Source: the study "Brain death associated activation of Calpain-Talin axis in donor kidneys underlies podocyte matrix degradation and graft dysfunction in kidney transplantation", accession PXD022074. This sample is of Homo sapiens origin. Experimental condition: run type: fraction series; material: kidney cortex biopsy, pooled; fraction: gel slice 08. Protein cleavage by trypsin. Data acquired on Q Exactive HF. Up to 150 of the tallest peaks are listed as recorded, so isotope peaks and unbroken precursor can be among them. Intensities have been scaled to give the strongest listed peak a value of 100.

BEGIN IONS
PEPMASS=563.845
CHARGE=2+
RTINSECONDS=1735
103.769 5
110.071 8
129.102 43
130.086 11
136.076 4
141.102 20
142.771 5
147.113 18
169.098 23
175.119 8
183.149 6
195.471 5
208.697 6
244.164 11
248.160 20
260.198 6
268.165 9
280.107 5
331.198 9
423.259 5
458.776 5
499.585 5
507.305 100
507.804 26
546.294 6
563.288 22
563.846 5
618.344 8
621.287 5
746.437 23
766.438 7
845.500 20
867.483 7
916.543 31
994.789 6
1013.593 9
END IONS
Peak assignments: y1-H2O = 129.102, y1-NH3 = 130.086, int(PA-CO) = 141.102, y1 = 147.113, int(PA) = 169.098, a2 = 183.149, y2 = 248.160, int(PAV) = 268.165, y7^2 = 423.259, y8^2 = 458.776, y9^2 = 507.305, y9^2+i = 507.804, p^2 = 563.846, y5 = 618.344, y6 = 746.437, b7 = 766.438, y7 = 845.500, y8 = 916.543, y9 = 1013.593
Match: IPAVKEQITK
Assignment confidence: confident, 99%
Modified residues: none; Calculated monoisotopic mass: 1125.6758 Da; Explained intensity: 76%; Protein match: Heat shock 70 kDa protein 4L (HSPA4L, O95757); Protein positions: 347-356; Stretches of unproven order: E6-Q7